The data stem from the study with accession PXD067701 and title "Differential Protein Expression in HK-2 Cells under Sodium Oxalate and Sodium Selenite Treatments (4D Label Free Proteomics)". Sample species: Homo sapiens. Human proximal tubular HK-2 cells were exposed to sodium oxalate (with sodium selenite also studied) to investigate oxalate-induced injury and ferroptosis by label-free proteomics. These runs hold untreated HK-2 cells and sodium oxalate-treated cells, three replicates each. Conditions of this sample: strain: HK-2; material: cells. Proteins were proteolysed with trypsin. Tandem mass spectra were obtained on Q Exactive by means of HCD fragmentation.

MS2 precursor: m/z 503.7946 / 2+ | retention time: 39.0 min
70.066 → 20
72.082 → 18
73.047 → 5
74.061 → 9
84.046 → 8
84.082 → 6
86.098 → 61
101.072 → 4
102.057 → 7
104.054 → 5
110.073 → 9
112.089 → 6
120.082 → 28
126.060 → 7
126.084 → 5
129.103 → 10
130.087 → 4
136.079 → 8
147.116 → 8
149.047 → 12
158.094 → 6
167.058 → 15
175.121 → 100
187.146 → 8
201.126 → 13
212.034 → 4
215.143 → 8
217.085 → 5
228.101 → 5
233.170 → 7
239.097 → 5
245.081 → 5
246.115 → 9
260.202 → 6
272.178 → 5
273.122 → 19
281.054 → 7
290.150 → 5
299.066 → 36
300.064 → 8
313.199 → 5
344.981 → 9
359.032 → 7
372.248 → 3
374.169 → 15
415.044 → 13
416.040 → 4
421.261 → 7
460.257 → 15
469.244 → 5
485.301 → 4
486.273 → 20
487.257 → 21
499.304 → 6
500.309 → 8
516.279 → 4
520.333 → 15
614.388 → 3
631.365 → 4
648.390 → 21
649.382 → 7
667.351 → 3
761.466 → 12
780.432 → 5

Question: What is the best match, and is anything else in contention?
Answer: SGTLQVFVR (confidence 0.99)

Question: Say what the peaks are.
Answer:
ion	m/z
immonium V	72.08
immonium T	74.06
immonium Q-NH3	84.05
immonium L/I	86.10
immonium Q	101.07
immonium R-NH3	112.09
immonium F	120.08
y1-NH3	158.09
y1	175.12
internal TL-CO	187.15
internal TL	215.14
b3-H2O	228.10
y3	421.26
b5-H2O	469.24
b5	487.26
y4	520.33
y5-NH3	631.37
y5	648.39